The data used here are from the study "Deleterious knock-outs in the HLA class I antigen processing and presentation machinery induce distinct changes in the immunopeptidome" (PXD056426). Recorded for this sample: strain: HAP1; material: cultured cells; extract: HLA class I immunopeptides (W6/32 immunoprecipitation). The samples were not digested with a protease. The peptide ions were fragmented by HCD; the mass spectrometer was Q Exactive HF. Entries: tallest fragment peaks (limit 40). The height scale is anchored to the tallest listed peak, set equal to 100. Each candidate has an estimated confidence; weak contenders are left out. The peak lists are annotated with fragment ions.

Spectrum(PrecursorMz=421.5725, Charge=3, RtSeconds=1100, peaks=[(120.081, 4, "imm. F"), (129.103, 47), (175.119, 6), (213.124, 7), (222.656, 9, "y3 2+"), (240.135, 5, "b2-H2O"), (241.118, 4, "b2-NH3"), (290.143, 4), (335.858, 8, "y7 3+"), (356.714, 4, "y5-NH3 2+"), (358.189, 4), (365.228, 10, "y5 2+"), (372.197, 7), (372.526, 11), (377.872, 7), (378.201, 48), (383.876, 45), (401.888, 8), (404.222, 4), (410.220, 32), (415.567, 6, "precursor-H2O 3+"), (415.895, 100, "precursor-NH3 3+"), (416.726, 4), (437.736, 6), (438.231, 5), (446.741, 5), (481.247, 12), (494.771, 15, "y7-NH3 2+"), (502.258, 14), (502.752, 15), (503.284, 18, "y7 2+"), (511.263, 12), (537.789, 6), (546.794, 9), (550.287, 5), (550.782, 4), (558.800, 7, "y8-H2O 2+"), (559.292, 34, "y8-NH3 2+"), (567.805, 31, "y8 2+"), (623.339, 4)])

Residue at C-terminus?
L/I = leucine or isoleucine.

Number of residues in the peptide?
It contains 9 residues.

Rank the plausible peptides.
KEFERERRL (99%)